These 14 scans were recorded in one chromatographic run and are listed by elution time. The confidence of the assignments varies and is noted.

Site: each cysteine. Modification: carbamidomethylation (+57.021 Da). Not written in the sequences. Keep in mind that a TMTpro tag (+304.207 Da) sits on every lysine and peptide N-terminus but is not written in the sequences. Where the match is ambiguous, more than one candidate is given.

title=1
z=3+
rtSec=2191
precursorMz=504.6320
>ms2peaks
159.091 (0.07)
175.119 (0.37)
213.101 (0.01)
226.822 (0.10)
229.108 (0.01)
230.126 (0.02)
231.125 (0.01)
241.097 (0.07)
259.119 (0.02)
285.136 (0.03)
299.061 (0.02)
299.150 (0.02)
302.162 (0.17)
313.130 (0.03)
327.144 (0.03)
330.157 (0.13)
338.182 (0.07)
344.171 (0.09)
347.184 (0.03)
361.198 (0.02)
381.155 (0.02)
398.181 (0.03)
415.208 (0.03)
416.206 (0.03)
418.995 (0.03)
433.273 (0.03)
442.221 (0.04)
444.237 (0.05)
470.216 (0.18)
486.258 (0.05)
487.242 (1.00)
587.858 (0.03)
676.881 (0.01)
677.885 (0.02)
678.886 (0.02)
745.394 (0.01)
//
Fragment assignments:
ion	m/z
y1 +R	175.12
y2 +Y	338.18
b2 +GA	433.27
b6++	587.86
Best match: GAPPKDYR
Posterior probability: 90%
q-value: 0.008 | Residues whose order the peaks leave open: G1-A2, P3-D6

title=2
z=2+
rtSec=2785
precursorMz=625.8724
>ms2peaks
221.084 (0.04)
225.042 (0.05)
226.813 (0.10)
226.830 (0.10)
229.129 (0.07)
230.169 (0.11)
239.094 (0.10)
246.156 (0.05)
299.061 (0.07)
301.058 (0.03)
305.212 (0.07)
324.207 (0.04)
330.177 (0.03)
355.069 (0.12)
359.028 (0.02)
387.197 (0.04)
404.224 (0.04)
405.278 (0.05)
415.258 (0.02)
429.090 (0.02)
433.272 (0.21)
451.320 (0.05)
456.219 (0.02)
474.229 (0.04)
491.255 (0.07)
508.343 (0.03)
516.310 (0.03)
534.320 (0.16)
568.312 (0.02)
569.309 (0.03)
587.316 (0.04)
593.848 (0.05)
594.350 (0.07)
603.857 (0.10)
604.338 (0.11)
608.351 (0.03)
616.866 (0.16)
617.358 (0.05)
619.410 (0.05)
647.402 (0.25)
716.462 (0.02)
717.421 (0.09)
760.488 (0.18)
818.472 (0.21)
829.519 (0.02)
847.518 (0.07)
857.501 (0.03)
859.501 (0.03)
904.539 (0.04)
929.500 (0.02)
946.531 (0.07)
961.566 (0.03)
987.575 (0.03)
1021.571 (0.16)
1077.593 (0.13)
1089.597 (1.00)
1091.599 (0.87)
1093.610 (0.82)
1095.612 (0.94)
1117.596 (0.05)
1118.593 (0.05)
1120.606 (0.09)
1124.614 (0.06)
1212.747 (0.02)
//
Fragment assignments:
ion	m/z
y2 +AR	246.16
y4 +GT	404.22
y5 +S	491.26
y6 +L	604.34
y7 +I	717.42
y8 +T	818.47
b1 +Q	433.27
b2 +T	534.32
b3 +I	647.40
b4 +L	760.49
b5 +S	847.52
b6 +G	904.54
y2-NH3	229.13
y3-NH3	330.18
y4-NH3	387.20
y5-NH3	474.23
y6-NH3	587.32
b2-H2O	516.31
b7-H2O	987.58
a1	405.28
a3	619.41
p-H2O++	616.87
p-NH3++	617.36
whole tag	305.21
Best match: QTILSGTAR
Posterior probability: 99%
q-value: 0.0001 | Residues whose order the peaks leave open: A8-R9

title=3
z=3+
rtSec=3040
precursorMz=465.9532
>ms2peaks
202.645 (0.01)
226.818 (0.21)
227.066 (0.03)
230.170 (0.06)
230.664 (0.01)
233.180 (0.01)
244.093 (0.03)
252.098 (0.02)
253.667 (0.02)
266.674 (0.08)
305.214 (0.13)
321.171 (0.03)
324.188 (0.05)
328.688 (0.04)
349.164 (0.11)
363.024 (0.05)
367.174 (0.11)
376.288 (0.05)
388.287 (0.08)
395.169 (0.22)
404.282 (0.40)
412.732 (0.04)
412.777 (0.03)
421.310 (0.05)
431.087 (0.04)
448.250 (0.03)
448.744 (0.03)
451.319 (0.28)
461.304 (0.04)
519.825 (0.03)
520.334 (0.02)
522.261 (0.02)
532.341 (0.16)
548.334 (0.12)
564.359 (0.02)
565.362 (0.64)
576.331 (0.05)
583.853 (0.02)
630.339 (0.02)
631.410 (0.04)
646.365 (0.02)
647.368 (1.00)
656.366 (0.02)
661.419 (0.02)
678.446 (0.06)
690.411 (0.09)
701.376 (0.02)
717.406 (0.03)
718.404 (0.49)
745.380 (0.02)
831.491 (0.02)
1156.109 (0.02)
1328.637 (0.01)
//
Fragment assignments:
ion	m/z
y1 +K	451.32
y2 +N	565.36
y3 +I	678.45
b1 +V	404.28
b2 +Q	532.34
b3 +D	647.37
b4 +A	718.40
b5 +I	831.49
y2-NH3	548.33
y3-NH3	661.42
b3-NH3	630.34
b4-NH3	701.38
a1	376.29
a4	690.41
QD internal	244.09
whole tag	305.21
Best match: VQDAINK
Posterior probability: 99%
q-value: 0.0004 | Residues whose order the peaks leave open: none

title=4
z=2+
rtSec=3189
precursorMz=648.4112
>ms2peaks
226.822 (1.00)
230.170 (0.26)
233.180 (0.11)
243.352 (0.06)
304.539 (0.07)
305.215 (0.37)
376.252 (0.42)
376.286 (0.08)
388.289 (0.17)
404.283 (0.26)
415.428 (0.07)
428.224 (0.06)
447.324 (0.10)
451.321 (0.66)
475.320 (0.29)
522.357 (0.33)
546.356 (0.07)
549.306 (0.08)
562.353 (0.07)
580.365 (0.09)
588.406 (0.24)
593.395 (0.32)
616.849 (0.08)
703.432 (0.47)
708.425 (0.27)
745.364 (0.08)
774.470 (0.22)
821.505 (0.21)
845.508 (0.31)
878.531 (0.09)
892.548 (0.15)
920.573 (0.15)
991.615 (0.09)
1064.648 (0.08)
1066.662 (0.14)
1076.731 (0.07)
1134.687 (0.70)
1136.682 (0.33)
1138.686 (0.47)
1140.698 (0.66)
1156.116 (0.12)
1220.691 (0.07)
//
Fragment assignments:
ion	m/z
y1 +K	451.32
y2 +A	522.36
y3 +A	593.40
y4 +D	708.43
y5 +I	821.51
y6 +V	920.57
b1 +A	376.25
b2 +V	475.32
b3 +I	588.41
b4 +D	703.43
b5 +A	774.47
b6 +A	845.51
a2	447.32
whole tag	305.22
Best match: AVIDAAK
Posterior probability: 99%
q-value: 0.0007 | Residues whose order the peaks leave open: none

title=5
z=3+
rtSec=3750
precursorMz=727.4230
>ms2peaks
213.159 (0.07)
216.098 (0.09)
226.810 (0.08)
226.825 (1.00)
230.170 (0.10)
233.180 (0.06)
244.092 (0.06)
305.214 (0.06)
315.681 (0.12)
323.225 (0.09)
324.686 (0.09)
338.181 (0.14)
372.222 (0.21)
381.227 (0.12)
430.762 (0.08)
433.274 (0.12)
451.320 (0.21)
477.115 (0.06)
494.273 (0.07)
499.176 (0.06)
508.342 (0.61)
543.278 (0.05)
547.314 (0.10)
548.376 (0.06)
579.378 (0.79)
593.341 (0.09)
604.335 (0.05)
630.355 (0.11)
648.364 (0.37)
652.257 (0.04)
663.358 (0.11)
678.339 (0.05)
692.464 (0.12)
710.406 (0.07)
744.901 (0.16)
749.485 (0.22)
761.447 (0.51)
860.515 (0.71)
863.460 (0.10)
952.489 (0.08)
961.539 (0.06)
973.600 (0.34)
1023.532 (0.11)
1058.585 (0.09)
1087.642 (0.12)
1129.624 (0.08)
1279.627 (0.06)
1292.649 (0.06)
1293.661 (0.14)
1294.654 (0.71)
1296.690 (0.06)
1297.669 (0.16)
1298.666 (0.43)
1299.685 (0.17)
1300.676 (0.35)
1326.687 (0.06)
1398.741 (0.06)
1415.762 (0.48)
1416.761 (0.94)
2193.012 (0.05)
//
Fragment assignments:
ion	m/z
y1 +K	451.32
y2 +G	508.34
y3 +A	579.38
y4 +I	692.46
y5 +G	749.49
y9++	604.34
y11++ +VI	710.41
b2 +NQ	547.31
b3 +T	648.36
b4 +I	761.45
b5 +V	860.52
b6 +I	973.60
b7 +N	1087.64
y6-NH3++	430.76
b3-H2O	630.36
whole tag	305.21
Best match: NQTIVINTDQGIAGK
Posterior probability: 99%
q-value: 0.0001 | Residues whose order the peaks leave open: N1-Q2, T8-Q10
Probable co-eluting peptide: QAMVEVVYGR (2+), giving y4 494.27, y5 593.34, b5 863.46, y8 952.49, y9 1023.53

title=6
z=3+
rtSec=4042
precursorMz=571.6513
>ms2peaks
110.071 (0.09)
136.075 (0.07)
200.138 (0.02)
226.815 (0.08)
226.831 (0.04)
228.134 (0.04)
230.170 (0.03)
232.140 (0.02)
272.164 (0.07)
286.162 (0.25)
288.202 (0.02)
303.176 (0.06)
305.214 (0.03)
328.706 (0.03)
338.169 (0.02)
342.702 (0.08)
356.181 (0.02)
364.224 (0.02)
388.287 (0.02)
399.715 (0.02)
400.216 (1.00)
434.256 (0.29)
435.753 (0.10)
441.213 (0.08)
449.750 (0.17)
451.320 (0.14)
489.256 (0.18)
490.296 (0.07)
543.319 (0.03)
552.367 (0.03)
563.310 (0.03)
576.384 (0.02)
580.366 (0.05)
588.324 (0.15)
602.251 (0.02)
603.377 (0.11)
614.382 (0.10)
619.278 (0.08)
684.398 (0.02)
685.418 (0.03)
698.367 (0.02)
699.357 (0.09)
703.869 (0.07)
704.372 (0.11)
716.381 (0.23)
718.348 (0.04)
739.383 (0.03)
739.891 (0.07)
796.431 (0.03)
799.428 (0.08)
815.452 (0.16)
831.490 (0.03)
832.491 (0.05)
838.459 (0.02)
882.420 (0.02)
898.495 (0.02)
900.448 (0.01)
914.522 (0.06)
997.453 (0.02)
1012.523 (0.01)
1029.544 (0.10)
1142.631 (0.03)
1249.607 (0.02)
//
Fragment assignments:
ion	m/z
y2 +GR	232.14
y3 +A	303.18
y4 +W	489.26
y5 +V	588.32
y6 +Q	716.38
y7 +V	815.45
y8 +V	914.52
y9 +D	1029.54
y10 +L	1142.63
b1 +E	434.26
b2++ +H	286.16
b3 +L	684.40
b3++	342.70
b4 +D	799.43
b4++	400.22
b5 +V	898.50
b5++	449.75
b7++ +VQ	563.31
y6-NH3	699.36
y7-NH3++	399.72
y9-NH3	1012.52
a2	543.32
VQ-CO internal	200.14
VQ internal	228.13
H immonium	110.07
whole tag	305.21
Best match: EHLDVVQVWAGR
Posterior probability: 99%
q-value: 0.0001 | Residues whose order the peaks leave open: G11-R12
Probable co-eluting peptide: GAGLLDYVNSENR (3+), giving b3 490.30, b4 603.38, y5 619.28, y6 718.35, b6 831.49

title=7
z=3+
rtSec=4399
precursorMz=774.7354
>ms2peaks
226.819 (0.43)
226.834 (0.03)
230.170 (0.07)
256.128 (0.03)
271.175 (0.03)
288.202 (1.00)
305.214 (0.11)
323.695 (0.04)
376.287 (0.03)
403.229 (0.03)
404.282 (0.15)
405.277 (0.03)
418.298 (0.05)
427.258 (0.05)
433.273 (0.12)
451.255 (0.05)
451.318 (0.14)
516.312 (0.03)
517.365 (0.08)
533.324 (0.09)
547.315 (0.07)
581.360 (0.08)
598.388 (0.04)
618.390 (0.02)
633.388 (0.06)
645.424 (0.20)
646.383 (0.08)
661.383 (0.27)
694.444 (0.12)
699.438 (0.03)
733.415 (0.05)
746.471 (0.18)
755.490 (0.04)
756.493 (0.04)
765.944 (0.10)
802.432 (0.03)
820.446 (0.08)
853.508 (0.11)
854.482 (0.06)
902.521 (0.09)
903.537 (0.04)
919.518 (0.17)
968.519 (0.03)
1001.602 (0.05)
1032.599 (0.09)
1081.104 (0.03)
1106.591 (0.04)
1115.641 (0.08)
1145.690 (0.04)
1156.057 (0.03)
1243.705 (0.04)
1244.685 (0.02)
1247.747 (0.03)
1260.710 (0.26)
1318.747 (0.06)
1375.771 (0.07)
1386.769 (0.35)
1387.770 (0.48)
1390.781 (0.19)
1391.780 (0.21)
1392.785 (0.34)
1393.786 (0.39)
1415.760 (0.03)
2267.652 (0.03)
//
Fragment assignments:
ion	m/z
y1 +K	451.32
y2 +F	598.39
y3 +T	699.44
y5 +PG	853.51
y5++	427.26
b2 +YL	581.36
b3 +L	694.44
b4 +C	854.48
b5 +N	968.52
whole tag	305.21
Best match: YLLCNADEGEPGTFK
Posterior probability: 90%
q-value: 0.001 | Residues whose order the peaks leave open: Y1-L2, A6-E10, P11-G12

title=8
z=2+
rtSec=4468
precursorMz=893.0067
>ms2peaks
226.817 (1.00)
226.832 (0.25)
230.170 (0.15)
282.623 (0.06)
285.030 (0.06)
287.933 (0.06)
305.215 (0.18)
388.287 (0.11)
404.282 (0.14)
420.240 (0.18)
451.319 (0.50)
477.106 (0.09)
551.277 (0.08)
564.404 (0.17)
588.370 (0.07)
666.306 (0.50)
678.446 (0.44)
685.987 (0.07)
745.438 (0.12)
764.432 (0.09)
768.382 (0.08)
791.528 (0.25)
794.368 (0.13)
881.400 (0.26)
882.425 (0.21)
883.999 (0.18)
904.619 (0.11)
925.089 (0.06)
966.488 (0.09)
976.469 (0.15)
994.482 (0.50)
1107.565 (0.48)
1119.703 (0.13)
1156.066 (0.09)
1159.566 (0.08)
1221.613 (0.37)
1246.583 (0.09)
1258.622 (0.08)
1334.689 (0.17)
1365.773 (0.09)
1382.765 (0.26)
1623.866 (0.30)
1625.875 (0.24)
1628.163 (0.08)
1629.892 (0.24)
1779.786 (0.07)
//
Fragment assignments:
ion	m/z
y1 +K	451.32
y2 +L	564.40
y3 +N	678.45
y4 +I	791.53
y5 +L	904.62
y7 +QS	1119.70
y9 +MD	1365.77
b1 +D	420.24
b2 +M	551.28
b3 +D	666.31
b4 +Q	794.37
b5 +S	881.40
b6 +L	994.48
b7 +I	1107.57
b8 +N	1221.61
b9 +L	1334.69
b6-H2O	976.47
a6	966.49
p-H2O++	884.00
whole tag	305.22
Best match: DMDQSLINLK
Posterior probability: 99%
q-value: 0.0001 | Residues whose order the peaks leave open: none

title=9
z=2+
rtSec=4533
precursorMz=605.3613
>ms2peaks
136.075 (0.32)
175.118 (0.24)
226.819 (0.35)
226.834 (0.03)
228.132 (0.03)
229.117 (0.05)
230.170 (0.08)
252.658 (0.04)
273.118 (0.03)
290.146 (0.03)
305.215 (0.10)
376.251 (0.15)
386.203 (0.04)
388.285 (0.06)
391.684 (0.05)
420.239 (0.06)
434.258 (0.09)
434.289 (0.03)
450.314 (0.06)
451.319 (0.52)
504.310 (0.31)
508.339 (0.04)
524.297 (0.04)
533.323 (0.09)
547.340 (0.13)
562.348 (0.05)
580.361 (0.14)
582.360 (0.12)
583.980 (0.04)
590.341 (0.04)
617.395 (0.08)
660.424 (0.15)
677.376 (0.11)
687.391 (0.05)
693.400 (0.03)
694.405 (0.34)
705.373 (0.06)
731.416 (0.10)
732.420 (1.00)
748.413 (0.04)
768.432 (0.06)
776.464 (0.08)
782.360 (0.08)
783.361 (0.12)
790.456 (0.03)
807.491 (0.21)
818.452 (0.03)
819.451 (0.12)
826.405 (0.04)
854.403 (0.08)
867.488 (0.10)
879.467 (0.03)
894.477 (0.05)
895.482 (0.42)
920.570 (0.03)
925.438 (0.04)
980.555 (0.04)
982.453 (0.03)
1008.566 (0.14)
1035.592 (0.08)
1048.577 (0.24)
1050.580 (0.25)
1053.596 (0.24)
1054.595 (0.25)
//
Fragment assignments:
ion	m/z
y1 +R	175.12
y2 +D	290.15
y6	776.46
b1 +E	434.26
b2 +I	547.34
b3 +I	660.42
b4 +F	807.49
b5 +L	920.57
b6 +D	1035.59
y2-NH3	273.12
y3-NH3	386.20
whole tag	305.22
Best match: EIIFLDR
Posterior probability: 90%
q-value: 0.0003 | Residues whose order the peaks leave open: none
Probable co-eluting peptide: AQLDYLINEK (3+), giving y1 451.32, b2 504.31, y2 580.36, b3 617.40, y3 694.41, b4 732.42, b5 895.48, b6 1008.57

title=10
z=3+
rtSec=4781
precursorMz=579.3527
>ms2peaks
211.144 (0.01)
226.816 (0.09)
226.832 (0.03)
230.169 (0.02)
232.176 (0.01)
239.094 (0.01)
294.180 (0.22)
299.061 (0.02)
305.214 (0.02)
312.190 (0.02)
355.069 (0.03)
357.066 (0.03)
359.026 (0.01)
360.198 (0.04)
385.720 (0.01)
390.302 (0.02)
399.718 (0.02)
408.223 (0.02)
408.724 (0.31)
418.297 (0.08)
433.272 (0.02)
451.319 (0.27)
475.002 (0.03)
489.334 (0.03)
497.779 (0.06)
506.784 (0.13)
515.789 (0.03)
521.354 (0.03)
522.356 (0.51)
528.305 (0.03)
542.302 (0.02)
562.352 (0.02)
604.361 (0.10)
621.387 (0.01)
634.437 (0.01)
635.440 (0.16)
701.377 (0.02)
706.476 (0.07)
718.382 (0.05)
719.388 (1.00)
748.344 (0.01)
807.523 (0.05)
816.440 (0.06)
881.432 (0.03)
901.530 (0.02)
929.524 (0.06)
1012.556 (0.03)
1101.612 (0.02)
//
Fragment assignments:
ion	m/z
y1 +K	451.32
y2 +A	522.36
y3 +I	635.44
y4 +A	706.48
y5 +T	807.52
b1 +I	418.30
b2 +A	489.33
b3 +D	604.36
b4 +D	719.39
b5 +P	816.44
b6 +L	929.52
b8 +TA	1101.61
b4-H2O	701.38
b7-H2O	1012.56
a1	390.30
a6	901.53
PL internal	211.14
PLT-H2O internal	294.18
PLT internal	312.19
whole tag	305.21
Best match: IADDPLTAIAK
Posterior probability: 99%
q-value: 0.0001 | Residues whose order the peaks leave open: none

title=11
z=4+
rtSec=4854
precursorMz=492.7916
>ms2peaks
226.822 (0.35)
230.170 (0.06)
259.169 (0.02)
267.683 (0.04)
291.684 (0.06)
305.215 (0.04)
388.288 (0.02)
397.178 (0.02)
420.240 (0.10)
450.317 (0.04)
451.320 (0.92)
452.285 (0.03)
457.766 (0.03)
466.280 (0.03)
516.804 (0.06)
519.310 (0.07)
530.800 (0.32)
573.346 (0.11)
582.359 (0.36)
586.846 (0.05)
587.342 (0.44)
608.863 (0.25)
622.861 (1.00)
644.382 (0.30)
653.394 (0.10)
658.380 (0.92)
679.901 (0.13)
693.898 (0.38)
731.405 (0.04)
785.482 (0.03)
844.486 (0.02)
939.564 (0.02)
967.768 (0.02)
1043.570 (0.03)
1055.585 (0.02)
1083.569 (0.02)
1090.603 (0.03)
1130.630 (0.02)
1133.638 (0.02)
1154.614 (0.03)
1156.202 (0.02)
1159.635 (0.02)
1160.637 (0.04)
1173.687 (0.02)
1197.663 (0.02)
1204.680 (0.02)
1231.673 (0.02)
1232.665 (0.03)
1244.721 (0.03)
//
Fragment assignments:
ion	m/z
y1 +K	451.32
y2 +M	582.36
y2++	291.68
y3 +A	653.39
b1 +D	420.24
b5++	466.28
b6++ +E	530.80
b7 +L	1173.69
b7++	587.34
b8 +A	1244.72
b8++	622.86
b9++ +A	658.38
b10++ +A	693.90
b4-NH3	785.48
b5-NH3++	457.77
b6-NH3	1043.57
whole tag	305.22
Best match: DIIREELAAAMK
Posterior probability: 99%
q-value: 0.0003 | Residues whose order the peaks leave open: I2-E5

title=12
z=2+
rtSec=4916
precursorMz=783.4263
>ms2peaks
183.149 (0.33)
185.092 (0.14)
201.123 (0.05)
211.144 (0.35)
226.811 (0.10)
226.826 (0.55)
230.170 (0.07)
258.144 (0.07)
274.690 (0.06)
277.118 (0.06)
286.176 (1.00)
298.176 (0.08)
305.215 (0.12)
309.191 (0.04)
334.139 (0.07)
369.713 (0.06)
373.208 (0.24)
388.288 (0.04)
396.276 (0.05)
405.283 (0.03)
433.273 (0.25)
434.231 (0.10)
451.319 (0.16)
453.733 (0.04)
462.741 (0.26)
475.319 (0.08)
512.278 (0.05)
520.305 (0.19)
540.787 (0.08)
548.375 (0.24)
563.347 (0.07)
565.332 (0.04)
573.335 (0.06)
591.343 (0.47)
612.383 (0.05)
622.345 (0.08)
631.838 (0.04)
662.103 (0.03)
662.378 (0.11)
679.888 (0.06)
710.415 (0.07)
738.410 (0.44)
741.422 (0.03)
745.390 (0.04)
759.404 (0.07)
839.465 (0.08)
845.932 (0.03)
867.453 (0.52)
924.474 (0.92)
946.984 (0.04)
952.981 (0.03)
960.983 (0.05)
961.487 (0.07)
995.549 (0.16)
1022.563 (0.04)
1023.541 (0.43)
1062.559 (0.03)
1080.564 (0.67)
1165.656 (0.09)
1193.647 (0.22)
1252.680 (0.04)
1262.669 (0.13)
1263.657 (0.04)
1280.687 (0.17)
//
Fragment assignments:
ion	m/z
y3 +PLG	286.18
y4 +S	373.21
b1 +Q	433.27
b2 +S	520.31
b3 +A	591.34
b4 +F	738.41
b5 +E	867.45
b6 +G	924.47
b7 +V	1023.54
b8 +G	1080.56
b9 +L	1193.65
b10 +S	1280.69
b3-H2O	573.34
b8-H2O	1062.56
b10-H2O	1262.67
b10-NH3	1263.66
a3	563.35
a4	710.42
a7	995.55
a9	1165.66
a10	1252.68
PL-CO internal	183.15
SP internal	185.09
LS internal	201.12
PL internal	211.14
GLS internal	258.14
FE internal	277.12
LSP internal	298.18
FEG internal	334.14
whole tag	305.22
Best match: QSAFEGVGLSPLG
Posterior probability: 99%
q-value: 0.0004 | Residues whose order the peaks leave open: P11-G13

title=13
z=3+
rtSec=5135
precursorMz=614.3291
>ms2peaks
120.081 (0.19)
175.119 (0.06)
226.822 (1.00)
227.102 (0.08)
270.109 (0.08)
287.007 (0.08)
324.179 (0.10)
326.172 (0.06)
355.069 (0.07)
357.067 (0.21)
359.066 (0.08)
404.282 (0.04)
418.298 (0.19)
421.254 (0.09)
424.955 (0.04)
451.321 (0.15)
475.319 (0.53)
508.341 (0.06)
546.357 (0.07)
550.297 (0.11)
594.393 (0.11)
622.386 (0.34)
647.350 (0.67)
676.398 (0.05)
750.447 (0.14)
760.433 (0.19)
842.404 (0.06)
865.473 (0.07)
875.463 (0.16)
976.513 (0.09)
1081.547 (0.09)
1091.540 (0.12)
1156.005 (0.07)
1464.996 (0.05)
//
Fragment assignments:
ion	m/z
y1 +R	175.12
y3 +VF	421.25
y4 +E	550.30
y5 +P	647.35
y5++	324.18
y6 +L	760.43
y7 +D	875.46
y8 +T	976.51
y9 +D	1091.54
b1 +L	418.30
b2 +G	475.32
b3 +F	622.39
b4 +Q	750.45
b5 +D	865.47
b7 +TD	1081.55
a3	594.39
PE internal	227.10
DLP internal	326.17
F immonium	120.08
Best match: LGFQDTDLPEVFR
Posterior probability: 99%
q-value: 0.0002 | Residues whose order the peaks leave open: V11-F12

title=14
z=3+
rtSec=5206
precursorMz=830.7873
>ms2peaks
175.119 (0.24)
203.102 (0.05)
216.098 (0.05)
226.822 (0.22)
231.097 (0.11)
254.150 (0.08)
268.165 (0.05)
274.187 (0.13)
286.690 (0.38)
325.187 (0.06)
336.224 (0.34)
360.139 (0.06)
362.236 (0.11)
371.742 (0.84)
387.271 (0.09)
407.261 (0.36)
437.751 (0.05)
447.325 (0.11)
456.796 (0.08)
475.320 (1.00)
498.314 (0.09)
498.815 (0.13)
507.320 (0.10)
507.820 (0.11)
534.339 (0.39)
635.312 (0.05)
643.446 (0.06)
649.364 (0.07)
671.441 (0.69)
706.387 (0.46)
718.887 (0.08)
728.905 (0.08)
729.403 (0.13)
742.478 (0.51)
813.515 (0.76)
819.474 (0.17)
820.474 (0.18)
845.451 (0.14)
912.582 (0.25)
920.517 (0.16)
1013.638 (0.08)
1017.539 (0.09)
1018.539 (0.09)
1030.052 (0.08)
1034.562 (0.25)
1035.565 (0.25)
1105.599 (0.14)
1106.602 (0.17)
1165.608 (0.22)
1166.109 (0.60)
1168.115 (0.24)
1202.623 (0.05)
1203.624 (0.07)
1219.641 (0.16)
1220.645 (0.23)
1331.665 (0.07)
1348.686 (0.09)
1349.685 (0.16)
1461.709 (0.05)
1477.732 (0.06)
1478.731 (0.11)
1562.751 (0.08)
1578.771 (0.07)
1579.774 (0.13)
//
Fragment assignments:
ion	m/z
y1 +R	175.12
y2 +V	274.19
y3 +I	387.27
y4 +F	534.34
y5 +D	649.36
y5++	325.19
y6 +G	706.39
y7 +I	819.47
y8 +T	920.52
y9 +N	1034.56
y10 +A	1105.60
y11 +N	1219.64
y12 +E	1348.69
y13 +E	1477.73
y14 +T	1578.77
b1 +G	362.24
b2 +I	475.32
b4 +PV	671.44
b5 +A	742.48
b6 +A	813.52
b7 +V	912.58
b8 +T	1013.64
y9-NH3	1017.54
y11-NH3	1202.62
y12-NH3	1331.67
a2	447.33
a4	643.45
TE-CO internal	203.10
NT internal	216.10
TE internal	231.10
PVA internal	268.17
TEE internal	360.14
y7 13C	820.47
y9-NH3 13C	1018.54
y9 13C	1035.57
y10 13C	1106.60
y11-NH3 13C	1203.62
y11 13C	1220.65
y14 13C	1579.77
Best match: GIPVAAVTEENANTIGDFIVR
Posterior probability: 50%
Other contenders: GIPVAAVTEENANTIGDFLVR [50%]
Leucine and isoleucine cannot be told apart here.

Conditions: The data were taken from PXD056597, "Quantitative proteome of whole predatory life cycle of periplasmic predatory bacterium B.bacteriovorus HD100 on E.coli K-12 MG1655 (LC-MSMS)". This sample is of Bdellovibrio bacteriovorus HD100 origin. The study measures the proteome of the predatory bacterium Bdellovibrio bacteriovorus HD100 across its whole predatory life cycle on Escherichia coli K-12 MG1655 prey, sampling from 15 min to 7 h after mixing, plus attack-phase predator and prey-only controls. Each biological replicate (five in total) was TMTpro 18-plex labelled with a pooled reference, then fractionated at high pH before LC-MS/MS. Cell pellets boiled in SDS/DTT, SP3 cleanup, trypsin digestion, TMTpro 18-plex labelling with pooled reference, high-pH reversed-phase prefractionation into 9 pools, nano-LC C18 DDA on Orbitrap with HCD. Conditions of this sample: strain: HD100 and K-12 MG1655; material: cell pellet; genotype: wild type; medium: Ca/HEPES buffer. Enzymatic digestion was performed using trypsin. Instrument = Orbitrap Fusion Lumos.